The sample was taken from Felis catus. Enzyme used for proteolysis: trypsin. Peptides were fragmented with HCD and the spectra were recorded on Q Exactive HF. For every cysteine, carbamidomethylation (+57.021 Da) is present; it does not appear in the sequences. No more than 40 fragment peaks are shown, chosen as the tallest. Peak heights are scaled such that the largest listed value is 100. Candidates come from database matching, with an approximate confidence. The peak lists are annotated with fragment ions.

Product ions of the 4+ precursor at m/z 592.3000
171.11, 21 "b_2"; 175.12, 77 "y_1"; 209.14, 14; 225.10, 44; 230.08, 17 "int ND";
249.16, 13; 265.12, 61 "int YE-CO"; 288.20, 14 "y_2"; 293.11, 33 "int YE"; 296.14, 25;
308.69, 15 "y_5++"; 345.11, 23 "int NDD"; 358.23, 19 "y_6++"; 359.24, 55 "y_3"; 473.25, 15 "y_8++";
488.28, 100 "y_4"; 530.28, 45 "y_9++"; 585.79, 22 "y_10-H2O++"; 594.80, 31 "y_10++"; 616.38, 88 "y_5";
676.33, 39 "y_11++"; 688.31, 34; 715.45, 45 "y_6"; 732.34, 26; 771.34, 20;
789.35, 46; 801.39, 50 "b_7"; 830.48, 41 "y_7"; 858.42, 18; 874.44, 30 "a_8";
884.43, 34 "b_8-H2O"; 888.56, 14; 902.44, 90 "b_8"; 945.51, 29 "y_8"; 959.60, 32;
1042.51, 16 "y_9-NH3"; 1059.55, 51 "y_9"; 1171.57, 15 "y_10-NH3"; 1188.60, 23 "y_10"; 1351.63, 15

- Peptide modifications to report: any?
  No, none.

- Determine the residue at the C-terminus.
  Arginine [R].

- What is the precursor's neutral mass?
  2365.171 Da, found by subtracting 1.00728 from the m/z and multiplying the difference by 4.

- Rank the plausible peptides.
    LGLMRDDTIYENDDVKEAIR - 99%